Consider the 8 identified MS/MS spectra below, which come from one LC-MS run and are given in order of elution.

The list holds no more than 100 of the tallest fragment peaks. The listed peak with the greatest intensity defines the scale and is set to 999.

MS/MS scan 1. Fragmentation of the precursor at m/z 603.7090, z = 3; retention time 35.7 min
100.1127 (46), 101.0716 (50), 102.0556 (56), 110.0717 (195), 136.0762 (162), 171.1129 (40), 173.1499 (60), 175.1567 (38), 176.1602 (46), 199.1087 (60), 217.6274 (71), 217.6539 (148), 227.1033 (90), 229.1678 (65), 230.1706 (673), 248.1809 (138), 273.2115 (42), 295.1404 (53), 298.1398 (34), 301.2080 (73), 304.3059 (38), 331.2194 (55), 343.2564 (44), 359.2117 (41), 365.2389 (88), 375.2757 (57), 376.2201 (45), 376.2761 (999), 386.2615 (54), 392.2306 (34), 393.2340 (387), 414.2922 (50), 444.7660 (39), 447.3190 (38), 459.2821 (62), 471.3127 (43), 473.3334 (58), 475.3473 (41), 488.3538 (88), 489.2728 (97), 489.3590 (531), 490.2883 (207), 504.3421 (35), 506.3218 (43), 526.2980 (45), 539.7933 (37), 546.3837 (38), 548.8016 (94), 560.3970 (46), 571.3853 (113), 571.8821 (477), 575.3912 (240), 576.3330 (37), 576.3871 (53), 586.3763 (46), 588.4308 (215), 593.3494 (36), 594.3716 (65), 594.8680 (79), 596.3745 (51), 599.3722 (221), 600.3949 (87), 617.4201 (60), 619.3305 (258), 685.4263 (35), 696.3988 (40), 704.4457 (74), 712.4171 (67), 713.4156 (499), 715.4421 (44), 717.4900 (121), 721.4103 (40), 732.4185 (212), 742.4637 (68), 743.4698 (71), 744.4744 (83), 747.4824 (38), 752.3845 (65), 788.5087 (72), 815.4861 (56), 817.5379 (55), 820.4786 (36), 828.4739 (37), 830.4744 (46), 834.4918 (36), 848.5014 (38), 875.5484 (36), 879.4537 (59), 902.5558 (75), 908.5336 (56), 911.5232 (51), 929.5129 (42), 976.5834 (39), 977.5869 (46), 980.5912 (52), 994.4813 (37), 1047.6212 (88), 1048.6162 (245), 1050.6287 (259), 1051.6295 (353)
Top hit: [TMT6plex]-EK[TMT6plex]GDYVLAVK[TMT6plex]
Certainty: 0.90
Matched intensity: 20%
Bond coverage: 6 of 9
Protein's organism: Rattus norvegicus
Fragment assignments: E immonium 102.0556 | Y immonium 136.0762 | intact tag 230.1706 | a1+ 331.2194 | b1+ 359.2117 | y1+ 376.2761 | b4++ 444.7660 | y2+ 475.3473 | b5++ 526.2980 | y3+ 546.3837

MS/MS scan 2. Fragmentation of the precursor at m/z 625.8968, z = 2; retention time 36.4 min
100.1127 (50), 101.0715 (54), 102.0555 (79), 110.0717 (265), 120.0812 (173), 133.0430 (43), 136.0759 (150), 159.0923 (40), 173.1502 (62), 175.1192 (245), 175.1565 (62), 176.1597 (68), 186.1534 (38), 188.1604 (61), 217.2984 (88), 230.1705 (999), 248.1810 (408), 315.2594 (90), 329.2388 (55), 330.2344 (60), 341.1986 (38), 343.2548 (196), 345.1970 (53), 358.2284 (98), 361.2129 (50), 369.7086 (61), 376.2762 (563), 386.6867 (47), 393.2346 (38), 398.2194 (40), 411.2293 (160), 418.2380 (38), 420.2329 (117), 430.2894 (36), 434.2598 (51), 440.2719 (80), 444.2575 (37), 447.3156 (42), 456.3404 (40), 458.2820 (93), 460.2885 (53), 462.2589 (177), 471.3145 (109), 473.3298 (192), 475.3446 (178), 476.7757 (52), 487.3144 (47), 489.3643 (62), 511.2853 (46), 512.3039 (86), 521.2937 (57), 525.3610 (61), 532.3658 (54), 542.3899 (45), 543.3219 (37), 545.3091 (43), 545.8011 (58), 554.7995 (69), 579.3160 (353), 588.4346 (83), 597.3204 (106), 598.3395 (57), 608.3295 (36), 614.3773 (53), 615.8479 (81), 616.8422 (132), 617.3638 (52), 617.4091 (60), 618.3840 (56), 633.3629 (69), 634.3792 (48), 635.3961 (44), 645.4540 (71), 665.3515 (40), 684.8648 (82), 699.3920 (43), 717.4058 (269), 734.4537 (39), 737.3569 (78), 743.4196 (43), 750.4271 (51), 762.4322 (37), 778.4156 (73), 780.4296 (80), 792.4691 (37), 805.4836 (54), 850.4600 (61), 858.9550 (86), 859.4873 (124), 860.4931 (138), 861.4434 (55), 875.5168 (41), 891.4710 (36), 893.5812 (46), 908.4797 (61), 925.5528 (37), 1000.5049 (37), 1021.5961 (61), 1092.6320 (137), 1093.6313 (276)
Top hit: [TMT6plex]-QYLGALK[TMT6plex]
Certainty: 0.90
Matched intensity: 24%
Bond coverage: 5 of 6
Protein's organism: Rattus norvegicus
Fragment assignments: Q immonium 101.0715 | Y immonium 136.0759 | intact tag 230.1705 | a1+ 330.2344 | b1+ 358.2284 | y1+ 376.2762 | y2+ 489.3643 | b2+ 521.2937 | y3-H2O+ 542.3899 | y4+ 617.4091 | b3+ 634.3792 | b5+ 762.4322 | b6+ 875.5168 | y6+ 893.5812

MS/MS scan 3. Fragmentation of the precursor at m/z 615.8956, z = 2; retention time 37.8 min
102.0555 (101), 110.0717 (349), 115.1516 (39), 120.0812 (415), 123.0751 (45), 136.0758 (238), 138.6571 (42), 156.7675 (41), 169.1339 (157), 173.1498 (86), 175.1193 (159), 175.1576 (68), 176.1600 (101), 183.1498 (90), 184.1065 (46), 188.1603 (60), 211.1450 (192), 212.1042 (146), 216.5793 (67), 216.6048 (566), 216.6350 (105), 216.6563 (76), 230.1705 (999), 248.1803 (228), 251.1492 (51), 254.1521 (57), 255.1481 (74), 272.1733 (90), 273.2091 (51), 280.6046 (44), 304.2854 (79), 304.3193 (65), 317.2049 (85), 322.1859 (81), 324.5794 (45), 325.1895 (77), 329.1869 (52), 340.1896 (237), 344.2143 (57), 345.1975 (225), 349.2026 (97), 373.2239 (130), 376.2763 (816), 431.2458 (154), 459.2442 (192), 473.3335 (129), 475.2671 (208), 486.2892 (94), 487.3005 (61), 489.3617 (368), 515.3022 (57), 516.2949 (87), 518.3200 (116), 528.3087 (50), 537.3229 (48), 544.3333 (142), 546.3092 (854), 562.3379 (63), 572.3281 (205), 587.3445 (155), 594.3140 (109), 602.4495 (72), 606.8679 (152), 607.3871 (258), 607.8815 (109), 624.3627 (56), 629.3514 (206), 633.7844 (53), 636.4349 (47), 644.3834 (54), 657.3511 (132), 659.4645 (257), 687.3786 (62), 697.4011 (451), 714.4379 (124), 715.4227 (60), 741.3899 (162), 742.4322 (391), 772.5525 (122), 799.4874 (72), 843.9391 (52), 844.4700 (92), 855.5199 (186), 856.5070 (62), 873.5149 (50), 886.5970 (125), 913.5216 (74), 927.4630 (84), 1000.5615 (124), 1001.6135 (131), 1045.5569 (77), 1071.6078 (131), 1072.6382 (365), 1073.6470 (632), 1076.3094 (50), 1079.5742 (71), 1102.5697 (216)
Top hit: [TMT6plex]-DNLGIIK[TMT6plex]
Certainty: 0.99
Matched intensity: 32%
Bond coverage: 6 of 6
Protein's organism: Rattus norvegicus
Fragment assignments: intact tag 230.1705 | a1+ 317.2049 | b1+ 345.1975 | y1+ 376.2763 | a2+ 431.2458 | b2+ 459.2442 | y2+ 489.3617 | a3+ 544.3333 | b3+ 572.3281 | y3+ 602.4495 | parent-NH3++ 607.3871 | b4+ 629.3514 | y4+ 659.4645 | a5+ 714.4379 | b5+ 742.4322 | y5+ 772.5525 | b6+ 855.5199 | y6+ 886.5970
Likely interfering peptide: [TMT6plex]-GSTAPVGGGSFPNITPR (3+, m/z 615.34): y1+ 175.1193 | y2+ 272.1733 | y3+ 373.2239 | b4+ 546.3092 | y6+ 697.4011 | y7+ 844.4700 | y11+ 1102.5697

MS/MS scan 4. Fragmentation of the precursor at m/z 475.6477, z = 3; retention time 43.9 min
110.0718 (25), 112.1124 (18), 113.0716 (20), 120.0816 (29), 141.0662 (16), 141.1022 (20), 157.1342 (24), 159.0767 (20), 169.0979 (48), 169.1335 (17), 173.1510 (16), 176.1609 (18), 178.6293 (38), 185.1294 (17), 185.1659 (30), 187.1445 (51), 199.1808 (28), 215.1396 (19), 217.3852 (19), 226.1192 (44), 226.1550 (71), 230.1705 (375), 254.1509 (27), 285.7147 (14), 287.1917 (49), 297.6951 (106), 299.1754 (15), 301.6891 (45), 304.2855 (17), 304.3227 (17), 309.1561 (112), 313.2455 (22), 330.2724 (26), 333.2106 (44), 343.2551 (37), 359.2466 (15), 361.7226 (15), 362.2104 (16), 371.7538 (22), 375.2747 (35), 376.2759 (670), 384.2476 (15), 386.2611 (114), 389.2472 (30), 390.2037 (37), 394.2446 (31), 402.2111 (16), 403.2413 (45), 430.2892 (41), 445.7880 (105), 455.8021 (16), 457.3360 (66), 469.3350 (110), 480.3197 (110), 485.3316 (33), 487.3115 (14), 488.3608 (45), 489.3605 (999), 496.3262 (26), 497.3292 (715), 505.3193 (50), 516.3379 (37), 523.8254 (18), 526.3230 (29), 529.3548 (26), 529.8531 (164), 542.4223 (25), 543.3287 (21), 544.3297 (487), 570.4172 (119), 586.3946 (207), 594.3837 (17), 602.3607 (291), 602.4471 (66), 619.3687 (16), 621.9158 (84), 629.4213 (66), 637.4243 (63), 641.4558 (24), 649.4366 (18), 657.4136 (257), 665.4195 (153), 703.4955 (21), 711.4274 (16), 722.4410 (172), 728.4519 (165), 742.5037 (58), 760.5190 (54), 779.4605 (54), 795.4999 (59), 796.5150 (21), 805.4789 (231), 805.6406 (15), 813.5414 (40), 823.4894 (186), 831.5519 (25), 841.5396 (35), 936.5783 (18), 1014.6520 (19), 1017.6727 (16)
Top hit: [TMT6plex]-GPLPAGTILK[TMT6plex]
Certainty: 0.99
Matched intensity: 53%
Bond coverage: 9 of 9
Protein's organism: Rattus norvegicus
Fragment assignments: internal-GT-H2O 141.0662 | internal-PA-CO 141.1022 | internal-GT 159.0767 | internal-PA 169.0979 | internal-TI-CO 187.1445 | internal-TI 215.1396 | internal-PAG 226.1192 | intact tag 230.1705 | b1+ 287.1917 | y1-NH3+ 359.2466 | y5-H2O++ 371.7538 | y1+ 376.2759 | b2+ 384.2476 | y7-H2O++ 455.8021 | a3+ 469.3350 | y2+ 489.3605 | b3+ 497.3292 | b4+ 594.3837 | y3+ 602.4471 | a5+ 637.4243 | b5+ 665.4195 | y4+ 703.4955 | b6+ 722.4410 | y5-H2O+ 742.5037 | y5+ 760.5190 | a7+ 795.4999 | b7-H2O+ 805.4789 | y6-H2O+ 813.5414 | b7+ 823.4894 | y6+ 831.5519 | b8+ 936.5783
Likely interfering peptide: [TMT6plex]-LSNLALVK[TMT6plex]PEK[TMT6plex] (4+, m/z 475.56): b2+ 430.2892 | y2+ 505.3193 | b3+ 544.3297 | b4+ 657.4136 | b5+ 728.4519 | b6+ 841.5396

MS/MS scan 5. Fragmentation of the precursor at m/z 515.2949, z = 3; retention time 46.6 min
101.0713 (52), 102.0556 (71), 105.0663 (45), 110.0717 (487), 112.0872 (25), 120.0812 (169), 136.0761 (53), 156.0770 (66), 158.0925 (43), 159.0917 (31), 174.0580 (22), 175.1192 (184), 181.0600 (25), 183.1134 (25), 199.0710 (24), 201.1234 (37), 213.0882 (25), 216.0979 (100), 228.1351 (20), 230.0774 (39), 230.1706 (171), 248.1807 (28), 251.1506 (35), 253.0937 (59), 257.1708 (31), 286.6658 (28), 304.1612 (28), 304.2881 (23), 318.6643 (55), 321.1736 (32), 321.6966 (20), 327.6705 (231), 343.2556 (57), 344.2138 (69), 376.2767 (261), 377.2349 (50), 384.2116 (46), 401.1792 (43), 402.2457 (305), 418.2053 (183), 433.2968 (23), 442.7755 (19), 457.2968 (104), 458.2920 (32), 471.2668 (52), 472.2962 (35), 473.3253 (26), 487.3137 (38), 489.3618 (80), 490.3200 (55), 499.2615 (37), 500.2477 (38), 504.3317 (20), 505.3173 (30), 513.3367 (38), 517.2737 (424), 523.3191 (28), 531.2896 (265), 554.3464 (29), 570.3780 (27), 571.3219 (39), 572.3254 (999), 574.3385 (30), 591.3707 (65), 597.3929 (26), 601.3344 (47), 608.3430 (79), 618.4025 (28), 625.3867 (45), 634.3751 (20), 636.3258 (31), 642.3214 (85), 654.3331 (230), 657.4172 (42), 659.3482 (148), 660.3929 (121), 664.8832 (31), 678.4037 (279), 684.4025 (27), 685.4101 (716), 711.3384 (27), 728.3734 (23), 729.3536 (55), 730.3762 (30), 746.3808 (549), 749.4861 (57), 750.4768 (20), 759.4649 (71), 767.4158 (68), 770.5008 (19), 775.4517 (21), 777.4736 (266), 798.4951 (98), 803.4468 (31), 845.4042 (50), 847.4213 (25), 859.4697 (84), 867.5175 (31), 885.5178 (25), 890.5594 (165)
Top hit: [TMT6plex]-NLDLLSQLNER
Certainty: 0.99
Matched intensity: 44%
Bond coverage: 10 of 10
Protein's organism: Rattus norvegicus
Fragment assignments: Q immonium 101.0713 | E immonium 102.0556 | R-NH3 immonium 112.0872 | y1-NH3+ 158.0925 | y1+ 175.1192 | intact tag 230.1706 | y2+ 304.1612 | y5-H2O++ 321.1736 | b1+ 344.2138 | y3-NH3+ 401.1792 | y3+ 418.2053 | b2+ 457.2968 | y4+ 531.2896 | b3+ 572.3254 | y5-NH3+ 642.3214 | a4+ 657.4172 | y5+ 659.3482 | b4+ 685.4101 | y6-H2O+ 728.3734 | y6-NH3+ 729.3536 | y6+ 746.3808 | a5+ 770.5008 | b5+ 798.4951 | y7+ 859.4697 | b6-H2O+ 867.5175 | b6+ 885.5178

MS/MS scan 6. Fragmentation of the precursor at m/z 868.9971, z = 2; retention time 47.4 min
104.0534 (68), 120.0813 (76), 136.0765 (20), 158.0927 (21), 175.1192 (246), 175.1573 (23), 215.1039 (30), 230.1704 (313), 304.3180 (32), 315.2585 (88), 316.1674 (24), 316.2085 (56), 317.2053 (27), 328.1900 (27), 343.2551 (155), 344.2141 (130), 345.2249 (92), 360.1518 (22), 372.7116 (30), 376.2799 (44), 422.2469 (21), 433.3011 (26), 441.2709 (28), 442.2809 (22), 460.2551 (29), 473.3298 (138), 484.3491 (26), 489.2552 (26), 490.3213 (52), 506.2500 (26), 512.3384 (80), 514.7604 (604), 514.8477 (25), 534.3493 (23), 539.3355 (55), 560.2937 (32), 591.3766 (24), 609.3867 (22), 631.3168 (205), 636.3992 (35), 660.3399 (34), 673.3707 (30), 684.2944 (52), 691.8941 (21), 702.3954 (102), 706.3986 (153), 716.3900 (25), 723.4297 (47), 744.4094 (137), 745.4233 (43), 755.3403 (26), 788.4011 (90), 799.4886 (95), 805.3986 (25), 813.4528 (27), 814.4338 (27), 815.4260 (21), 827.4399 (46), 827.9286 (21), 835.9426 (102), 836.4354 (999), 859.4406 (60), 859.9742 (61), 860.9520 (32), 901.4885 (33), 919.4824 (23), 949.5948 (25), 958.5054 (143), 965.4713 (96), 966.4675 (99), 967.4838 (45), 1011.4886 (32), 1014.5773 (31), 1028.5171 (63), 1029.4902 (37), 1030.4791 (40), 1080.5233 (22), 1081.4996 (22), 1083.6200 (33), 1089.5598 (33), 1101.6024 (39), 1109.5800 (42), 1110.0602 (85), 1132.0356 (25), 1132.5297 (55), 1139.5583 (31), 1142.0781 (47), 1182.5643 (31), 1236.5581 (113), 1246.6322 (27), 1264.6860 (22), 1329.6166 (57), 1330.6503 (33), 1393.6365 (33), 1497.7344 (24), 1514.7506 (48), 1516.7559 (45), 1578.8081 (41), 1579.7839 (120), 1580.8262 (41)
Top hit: [TMT6plex]-SNLEDILSYPK[TMT6plex]
Certainty: 0.90
Matched intensity: 18%
Bond coverage: 8 of 10
Protein's organism: Rattus norvegicus
Fragment assignments: Y immonium 136.0765 | intact tag 230.1704 | b1+ 317.2053 | y1+ 376.2799 | y2+ 473.3298 | y3+ 636.3992 | b4+ 673.3707 | y10-NH3++ 702.3954 | y4-NH3+ 706.3986 | y4+ 723.4297 | b5+ 788.4011 | parent-H2O++ 859.9742 | b6+ 901.4885 | y6+ 949.5948 | b7+ 1014.5773 | b8+ 1101.6024 | b9-H2O+ 1246.6322 | b9+ 1264.6860
Likely interfering peptide: [TMT6plex]-SGDAAIVDMVPGK[TMT6plex]PM[Oxidation]C[Carbamidomethyl]VESFSDYPPLGR (4+, m/z 868.19): y1+ 175.1192 | y3+ 345.2249 | y4+ 442.2809 | b3+ 489.2552 | y5+ 539.3355 | b4+ 560.2937 | b6+ 744.4094 | b8+ 958.5054 | b9+ 1089.5598

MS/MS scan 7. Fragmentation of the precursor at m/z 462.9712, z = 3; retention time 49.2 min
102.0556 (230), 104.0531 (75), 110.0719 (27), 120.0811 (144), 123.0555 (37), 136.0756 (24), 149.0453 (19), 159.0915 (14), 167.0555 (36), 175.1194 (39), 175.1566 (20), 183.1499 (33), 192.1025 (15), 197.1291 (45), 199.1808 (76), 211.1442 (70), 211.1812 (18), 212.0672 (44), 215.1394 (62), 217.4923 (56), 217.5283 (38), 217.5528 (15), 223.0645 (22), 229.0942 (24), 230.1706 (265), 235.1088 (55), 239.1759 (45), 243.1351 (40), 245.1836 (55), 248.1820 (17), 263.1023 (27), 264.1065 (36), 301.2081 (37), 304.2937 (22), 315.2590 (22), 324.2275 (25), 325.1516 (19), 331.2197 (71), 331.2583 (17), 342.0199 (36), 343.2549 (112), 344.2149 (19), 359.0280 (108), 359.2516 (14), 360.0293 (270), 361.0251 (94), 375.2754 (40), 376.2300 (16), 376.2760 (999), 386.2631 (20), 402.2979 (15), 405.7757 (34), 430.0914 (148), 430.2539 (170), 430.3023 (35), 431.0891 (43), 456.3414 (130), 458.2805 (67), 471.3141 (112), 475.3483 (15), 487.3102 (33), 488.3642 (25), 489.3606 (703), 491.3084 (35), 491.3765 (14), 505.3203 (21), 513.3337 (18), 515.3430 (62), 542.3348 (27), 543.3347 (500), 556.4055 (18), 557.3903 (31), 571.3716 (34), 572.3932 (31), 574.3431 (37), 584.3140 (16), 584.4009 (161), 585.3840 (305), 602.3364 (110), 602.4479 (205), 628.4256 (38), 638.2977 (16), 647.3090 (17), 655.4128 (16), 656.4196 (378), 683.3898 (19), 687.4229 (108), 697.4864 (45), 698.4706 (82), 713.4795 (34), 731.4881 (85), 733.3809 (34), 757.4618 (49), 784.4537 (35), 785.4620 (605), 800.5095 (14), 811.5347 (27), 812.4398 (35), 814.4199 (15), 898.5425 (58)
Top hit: [TMT6plex]-AELLEIIK[TMT6plex]
Certainty: 0.99
Matched intensity: 54%
Bond coverage: 7 of 7
Protein's organism: Rattus norvegicus
Fragment assignments: E immonium 102.0556 | internal-EL-CO 215.1394 | intact tag 230.1706 | internal-EL 243.1351 | y2++ 245.1836 | b1+ 301.2081 | y1-NH3+ 359.2516 | y1+ 376.2760 | b2+ 430.2539 | y2+ 489.3606 | a3+ 515.3430 | b3+ 543.3347 | y3+ 602.4479 | a4+ 628.4256 | b4+ 656.4196 | y4-H2O+ 713.4795 | y4+ 731.4881 | a5+ 757.4618 | b5+ 785.4620 | b6+ 898.5425

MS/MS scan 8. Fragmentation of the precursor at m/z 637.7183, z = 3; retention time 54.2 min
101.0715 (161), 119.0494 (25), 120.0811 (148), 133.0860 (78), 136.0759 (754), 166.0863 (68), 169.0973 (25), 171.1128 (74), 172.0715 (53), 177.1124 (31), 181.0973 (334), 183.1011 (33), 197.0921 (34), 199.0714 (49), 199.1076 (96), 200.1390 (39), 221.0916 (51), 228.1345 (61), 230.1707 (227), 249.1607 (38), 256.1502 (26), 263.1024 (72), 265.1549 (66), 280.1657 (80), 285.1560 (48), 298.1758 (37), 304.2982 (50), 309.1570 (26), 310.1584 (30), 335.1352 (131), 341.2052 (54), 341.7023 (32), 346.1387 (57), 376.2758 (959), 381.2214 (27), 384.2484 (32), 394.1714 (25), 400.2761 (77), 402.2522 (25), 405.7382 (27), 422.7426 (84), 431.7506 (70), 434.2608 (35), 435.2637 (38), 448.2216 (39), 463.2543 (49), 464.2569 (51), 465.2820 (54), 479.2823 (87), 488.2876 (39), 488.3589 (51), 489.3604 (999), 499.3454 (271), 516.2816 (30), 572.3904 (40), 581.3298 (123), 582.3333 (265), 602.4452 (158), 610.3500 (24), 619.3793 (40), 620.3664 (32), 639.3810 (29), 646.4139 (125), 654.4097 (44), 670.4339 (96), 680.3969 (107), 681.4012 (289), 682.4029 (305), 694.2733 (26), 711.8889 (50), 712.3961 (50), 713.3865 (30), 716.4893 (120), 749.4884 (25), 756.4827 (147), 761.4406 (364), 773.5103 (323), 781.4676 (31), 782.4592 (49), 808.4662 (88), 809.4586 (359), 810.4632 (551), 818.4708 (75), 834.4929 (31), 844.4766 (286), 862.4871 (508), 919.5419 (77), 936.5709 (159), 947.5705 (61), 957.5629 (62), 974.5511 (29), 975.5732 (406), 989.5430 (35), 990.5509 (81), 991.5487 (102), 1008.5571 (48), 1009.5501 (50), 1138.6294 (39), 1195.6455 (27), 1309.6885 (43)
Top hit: [TMT6plex]-GLVFDTLYGNLLK[TMT6plex]
Certainty: 0.99
Matched intensity: 55%
Bond coverage: 11 of 12
Protein's organism: Rattus norvegicus
Fragment assignments: F immonium 120.0811 | Y immonium 136.0759 | internal-GN 172.0715 | internal-NL-CO 200.1390 | internal-YG 221.0916 | internal-NL 228.1345 | intact tag 230.1707 | internal-FD 263.1024 | internal-GNL 285.1560 | internal-YGN 335.1352 | y1+ 376.2758 | b2+ 400.2761 | internal-LYGN 448.2216 | y2+ 489.3604 | b3+ 499.3454 | y3+ 602.4452 | b4+ 646.4139 | y4+ 716.4893 | y5-NH3+ 756.4827 | b5+ 761.4406 | y5+ 773.5103 | a6+ 834.4929 | b6-H2O+ 844.4766 | b6+ 862.4871 | y6-NH3+ 919.5419 | y6+ 936.5709 | b7-H2O+ 957.5629 | b7+ 975.5732 | b8+ 1138.6294

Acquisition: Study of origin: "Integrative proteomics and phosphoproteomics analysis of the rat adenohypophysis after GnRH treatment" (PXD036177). The sample was taken from Rattus norvegicus. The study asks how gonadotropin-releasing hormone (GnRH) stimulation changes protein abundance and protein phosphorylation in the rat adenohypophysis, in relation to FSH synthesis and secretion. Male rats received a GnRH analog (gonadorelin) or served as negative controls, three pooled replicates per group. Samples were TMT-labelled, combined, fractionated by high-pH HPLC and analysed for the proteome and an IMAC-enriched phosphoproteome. Experimental condition: material: adenohypophysis; multiplexed conditions: negative control and GnRH (gonadorelin) treated. Protein digestion was performed with trypsin. Mass spectrometer Q Exactive HF, fragmentation HCD.